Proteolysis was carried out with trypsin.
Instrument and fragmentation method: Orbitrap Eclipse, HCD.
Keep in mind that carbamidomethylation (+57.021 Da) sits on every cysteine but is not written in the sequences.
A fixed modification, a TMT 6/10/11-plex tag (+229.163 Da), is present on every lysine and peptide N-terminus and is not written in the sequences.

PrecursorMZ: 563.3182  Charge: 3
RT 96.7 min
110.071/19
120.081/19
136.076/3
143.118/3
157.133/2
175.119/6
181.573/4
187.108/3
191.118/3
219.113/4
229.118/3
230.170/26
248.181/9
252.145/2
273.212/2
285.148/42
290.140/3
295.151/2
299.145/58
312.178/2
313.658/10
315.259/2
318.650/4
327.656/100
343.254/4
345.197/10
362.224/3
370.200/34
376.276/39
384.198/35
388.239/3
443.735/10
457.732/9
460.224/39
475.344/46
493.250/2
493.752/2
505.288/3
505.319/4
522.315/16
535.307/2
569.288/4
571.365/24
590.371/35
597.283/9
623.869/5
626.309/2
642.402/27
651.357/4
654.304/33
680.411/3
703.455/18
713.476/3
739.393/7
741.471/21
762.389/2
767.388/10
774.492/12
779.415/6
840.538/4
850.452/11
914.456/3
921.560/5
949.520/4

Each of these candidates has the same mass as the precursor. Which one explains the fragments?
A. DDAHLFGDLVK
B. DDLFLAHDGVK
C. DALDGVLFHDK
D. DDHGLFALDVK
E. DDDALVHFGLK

(D)

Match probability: 0.99
Annotated peaks:
* 327.656 = b4++
* 299.145 = b3++
* 475.344 = y2
* 376.276 = y1
* 460.224 = b2
* 590.371 = y3
* 384.198 = b5++
* 654.304 = b4
* 230.170 = intact tag
* 110.071 = H immonium
* 120.081 = F immonium
* 703.455 = y4
* 774.492 = y5
* 767.388 = b5
* 345.197 = b1
* 457.732 = b6++
* 597.283 = b3
* 739.393 = a5
* 921.560 = y6
* 318.650 = b4-H2O++
* 569.288 = a3
* 219.113 = int FA
* 191.118 = int FA-CO
* 290.140 = b3-H2O++
* 914.456 = b6
* 229.118 = int LD
* 493.752 = b7++ isotope
* 493.250 = b7++
* 626.309 = a4
Looks chimeric with: ILDAVVAQEPLHR, 3+, precursor 564.00. Ions: y1 175.119, y2 312.178, y4 522.315, b3 571.365, b4 642.402, y5 651.357, b5 741.471, y6 779.415, b6 840.538, y7 850.452, y8 949.520